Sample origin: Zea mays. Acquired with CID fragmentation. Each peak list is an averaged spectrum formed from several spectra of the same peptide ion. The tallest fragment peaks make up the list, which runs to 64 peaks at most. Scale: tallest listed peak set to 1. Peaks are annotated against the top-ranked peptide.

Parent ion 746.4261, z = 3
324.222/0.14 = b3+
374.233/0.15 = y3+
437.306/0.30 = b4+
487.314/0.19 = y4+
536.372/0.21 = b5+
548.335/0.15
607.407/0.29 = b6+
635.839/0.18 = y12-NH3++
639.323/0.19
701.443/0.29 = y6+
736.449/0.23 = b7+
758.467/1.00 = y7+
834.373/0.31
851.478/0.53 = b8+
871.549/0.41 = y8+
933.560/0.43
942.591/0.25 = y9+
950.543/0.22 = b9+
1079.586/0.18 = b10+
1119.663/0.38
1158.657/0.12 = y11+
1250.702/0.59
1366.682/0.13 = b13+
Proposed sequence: PLLIVAEDVESEALGTLIINK (prob. 0.99)
Elemental formula: C101H173N23O33
Order not fixed by the main ion series: P1-L3, S11-E12, T16-L17, I19-K21